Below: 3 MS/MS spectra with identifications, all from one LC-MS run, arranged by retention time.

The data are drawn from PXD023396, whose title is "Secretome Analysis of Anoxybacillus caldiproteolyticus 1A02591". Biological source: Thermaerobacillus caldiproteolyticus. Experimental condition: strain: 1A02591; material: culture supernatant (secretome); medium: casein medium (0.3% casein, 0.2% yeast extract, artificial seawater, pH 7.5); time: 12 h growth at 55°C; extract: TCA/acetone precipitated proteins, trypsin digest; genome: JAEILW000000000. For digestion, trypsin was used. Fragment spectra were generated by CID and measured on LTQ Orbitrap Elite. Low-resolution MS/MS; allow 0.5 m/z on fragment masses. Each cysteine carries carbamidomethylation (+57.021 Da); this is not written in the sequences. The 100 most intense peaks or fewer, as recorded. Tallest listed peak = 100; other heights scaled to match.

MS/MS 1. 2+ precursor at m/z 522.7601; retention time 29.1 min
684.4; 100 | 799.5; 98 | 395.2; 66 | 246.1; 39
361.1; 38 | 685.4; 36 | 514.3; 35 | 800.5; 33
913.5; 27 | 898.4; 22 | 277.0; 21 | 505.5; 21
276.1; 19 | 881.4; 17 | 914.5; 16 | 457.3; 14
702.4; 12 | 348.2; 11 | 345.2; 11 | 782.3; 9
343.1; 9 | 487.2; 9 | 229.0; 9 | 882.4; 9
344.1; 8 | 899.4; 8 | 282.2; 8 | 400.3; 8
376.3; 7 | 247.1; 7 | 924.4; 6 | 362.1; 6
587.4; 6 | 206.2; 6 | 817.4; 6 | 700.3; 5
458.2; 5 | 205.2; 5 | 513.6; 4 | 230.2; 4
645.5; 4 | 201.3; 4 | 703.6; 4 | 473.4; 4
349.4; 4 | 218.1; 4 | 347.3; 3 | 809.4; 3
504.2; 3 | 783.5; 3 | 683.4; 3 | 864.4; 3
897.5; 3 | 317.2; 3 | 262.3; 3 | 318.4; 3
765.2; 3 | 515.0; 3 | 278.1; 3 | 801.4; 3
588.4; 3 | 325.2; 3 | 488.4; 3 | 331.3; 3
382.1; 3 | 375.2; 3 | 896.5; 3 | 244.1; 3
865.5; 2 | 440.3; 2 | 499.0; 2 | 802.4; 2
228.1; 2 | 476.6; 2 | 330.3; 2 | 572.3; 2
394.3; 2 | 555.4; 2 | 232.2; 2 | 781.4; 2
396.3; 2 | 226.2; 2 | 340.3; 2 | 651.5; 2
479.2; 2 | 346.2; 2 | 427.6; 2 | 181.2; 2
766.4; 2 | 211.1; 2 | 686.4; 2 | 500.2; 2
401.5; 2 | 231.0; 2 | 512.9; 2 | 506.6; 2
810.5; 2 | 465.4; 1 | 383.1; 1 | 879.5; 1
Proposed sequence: MNDPNQVVK (prob. 99%)
Measured neutral mass: 1043.506 Da | Termini: one end was not made by the enzyme
Explained peaks: 345.2 y3+, 473.4 y4+, 587.4 y5+, 684.4 y6+, 799.5 y7+, 913.5 y8+, 457.3 y8++, 361.1 b3+, 572.3 b5+, 700.3 b6+, 898.4 b8+, 229.0 b2-NH3+, 343.1 b3-H2O+, 782.3 b7-NH3+, 881.4 b8-NH3+, 218.1 a2+, 246.1 b2+ or y2+, 362.1 b3+ isotope, 588.4 y5+ isotope, 685.4 y6+ isotope, 800.5 y7+ isotope, 882.4 b8-NH3+ isotope, 899.4 b8+ isotope, 914.5 y8+ isotope

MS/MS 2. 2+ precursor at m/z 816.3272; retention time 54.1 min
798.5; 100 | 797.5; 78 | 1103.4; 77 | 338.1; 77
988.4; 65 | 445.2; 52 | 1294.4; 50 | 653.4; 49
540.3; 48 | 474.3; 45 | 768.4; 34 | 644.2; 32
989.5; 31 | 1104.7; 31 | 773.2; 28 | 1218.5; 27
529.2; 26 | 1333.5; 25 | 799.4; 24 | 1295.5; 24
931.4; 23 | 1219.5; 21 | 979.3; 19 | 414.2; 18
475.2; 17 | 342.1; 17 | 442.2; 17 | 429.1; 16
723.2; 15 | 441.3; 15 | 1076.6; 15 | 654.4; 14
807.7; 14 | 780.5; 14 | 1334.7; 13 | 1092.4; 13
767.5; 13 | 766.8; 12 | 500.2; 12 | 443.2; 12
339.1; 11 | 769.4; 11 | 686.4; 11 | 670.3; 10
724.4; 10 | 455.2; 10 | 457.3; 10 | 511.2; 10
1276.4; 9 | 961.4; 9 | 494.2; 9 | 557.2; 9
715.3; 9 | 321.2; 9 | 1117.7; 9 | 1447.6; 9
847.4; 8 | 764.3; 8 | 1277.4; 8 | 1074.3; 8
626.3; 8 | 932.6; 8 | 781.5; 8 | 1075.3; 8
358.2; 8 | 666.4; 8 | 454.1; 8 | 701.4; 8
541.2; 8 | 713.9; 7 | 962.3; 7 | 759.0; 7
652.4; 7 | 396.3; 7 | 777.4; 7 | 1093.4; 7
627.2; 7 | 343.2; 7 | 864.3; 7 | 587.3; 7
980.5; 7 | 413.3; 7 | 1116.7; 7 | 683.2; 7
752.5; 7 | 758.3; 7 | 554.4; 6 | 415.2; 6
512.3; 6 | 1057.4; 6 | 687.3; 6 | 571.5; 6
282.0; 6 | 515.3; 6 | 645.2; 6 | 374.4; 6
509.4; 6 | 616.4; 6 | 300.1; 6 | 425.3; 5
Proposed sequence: SPNDDN[Deamidated]GYDISDYR (prob. 99%)
Measured neutral mass: 1630.640 Da
Explained peaks: 338.1 y2+, 540.3 y4+, 653.4 y5+, 768.4 y6+, 931.4 y7+, 988.4 y8+, 1103.4 y9+, 1218.5 y10+, 1333.5 y11+, 1447.6 y12+, 414.2 b4+, 529.2 b5+, 644.2 b6+, 701.4 b7+, 864.3 b8+, 979.3 b9+, 1092.4 b10+, 1294.4 b12+, 321.2 y2-NH3+, 282.0 b3-NH3+, 396.3 b4-H2O+, 511.2 b5-H2O+, 626.3 b6-H2O+, 683.2 b7-H2O+, 1074.3 b10-H2O+, 1276.4 b12-H2O+, 415.2 b4+ isotope, 541.2 y4+ isotope, 645.2 b6+ isotope, 654.4 y5+ isotope, 769.4 y6+ isotope, 932.6 y7+ isotope, 980.5 b9+ isotope, 989.5 y8+ isotope, 1093.4 b10+ isotope, 1219.5 y10+ isotope, 1295.5 b12+ isotope

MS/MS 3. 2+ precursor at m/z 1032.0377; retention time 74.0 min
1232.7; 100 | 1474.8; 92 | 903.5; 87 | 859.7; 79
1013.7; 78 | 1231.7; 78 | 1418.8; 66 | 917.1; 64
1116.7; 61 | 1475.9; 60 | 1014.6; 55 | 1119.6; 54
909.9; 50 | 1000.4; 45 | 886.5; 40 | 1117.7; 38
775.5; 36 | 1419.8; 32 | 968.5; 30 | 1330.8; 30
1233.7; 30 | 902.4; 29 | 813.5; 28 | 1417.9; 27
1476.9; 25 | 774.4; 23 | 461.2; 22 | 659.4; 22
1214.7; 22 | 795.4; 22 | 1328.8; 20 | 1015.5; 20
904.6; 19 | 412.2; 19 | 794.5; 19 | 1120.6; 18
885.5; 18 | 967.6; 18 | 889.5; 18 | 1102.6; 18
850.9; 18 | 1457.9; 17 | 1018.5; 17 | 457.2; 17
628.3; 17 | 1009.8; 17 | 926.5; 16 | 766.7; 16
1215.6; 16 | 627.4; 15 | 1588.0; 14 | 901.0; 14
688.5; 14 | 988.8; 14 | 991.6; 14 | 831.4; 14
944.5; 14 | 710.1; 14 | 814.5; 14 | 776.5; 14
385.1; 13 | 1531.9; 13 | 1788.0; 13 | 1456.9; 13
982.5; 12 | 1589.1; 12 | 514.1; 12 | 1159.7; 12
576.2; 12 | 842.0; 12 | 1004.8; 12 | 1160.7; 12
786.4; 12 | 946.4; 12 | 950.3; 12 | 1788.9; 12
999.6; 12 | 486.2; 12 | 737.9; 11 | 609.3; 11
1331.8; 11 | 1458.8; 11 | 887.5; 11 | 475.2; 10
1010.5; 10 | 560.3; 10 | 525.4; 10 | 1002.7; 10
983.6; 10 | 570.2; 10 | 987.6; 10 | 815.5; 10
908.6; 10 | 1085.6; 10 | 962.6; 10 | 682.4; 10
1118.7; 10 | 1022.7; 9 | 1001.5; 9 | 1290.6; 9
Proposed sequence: MLTEIGSVDNVQSYIHKK with an M+1 precursor (prob. 99%)
Measured neutral mass: 2062.061 Da (M+1 peak)
Explained peaks: 525.4 y4+, 688.5 y5+, 775.5 y6+, 903.5 y7+, 1002.7 y8+, 1116.7 y9+, 1231.7 y10+, 1330.8 y11+, 1417.9 y12+, 1474.8 y13+, 737.9 y13++, 1588.0 y14+, 794.5 y14++, 909.9 y16++, 475.2 b4+, 831.4 b8+, 946.4 b9+, 1159.7 b11+, 1788.0 b16+, 1214.7 y10-NH3+, 1456.9 y13-H2O+, 457.2 b4-H2O+, 627.4 b6-H2O+, 813.5 b8-H2O+, 560.3 a5+, 1022.7 prec-H2O++, 776.5 y6+ isotope, 814.5 b8-H2O+ isotope, 904.6 y7+ isotope, 1117.7 y9+ isotope, 1215.6 y10-NH3+ isotope, 1331.8 y11+ isotope, 1475.9 y13+ isotope, 1589.1 y14+ isotope, 1788.9 b16+ isotope